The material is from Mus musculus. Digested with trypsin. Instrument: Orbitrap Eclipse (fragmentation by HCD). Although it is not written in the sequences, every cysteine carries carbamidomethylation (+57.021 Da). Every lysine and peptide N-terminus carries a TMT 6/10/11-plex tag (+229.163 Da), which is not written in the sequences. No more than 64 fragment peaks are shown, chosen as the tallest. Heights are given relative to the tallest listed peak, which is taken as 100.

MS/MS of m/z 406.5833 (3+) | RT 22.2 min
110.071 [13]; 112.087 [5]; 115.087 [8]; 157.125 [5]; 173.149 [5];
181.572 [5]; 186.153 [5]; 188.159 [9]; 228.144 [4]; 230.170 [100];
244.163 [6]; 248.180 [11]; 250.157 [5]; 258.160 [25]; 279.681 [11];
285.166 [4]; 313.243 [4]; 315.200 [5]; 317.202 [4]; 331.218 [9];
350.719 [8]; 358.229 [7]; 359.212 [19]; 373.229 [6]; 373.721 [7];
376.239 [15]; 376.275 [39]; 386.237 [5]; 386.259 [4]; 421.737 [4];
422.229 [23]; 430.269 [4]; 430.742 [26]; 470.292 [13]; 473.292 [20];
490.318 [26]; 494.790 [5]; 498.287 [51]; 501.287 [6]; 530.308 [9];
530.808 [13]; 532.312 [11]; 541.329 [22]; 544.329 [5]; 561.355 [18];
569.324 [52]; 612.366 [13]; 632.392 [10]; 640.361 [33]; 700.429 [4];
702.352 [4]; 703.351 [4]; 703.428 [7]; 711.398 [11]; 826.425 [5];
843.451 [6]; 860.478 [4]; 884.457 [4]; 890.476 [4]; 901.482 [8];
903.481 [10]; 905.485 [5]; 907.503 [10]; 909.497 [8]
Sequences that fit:
- ERAAANK (0.99)
Modifications: only the fixed ones
Chemical formula: C46[13C]8H94N14[15N]2O15
Intensity explained: 55%
Cleavages seen: 6 of 6
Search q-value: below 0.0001
Protein's organism: Mus musculus
Annotation: 112.087 immonium R-NH3, 228.144 int(RA), 230.170 whole tag, 258.160 b2++, 285.166 b3-NH3++, 331.218 a1, 359.212 b1, 376.275 y1, 421.737 b6++, 430.269 y6++, 473.292 y2-NH3, 490.318 y2, 498.287 b2-NH3, 544.329 y3-NH3, 561.355 y3, 569.324 b3-NH3, 632.392 y4, 640.361 b4-NH3, 703.428 y5, 711.398 b5-NH3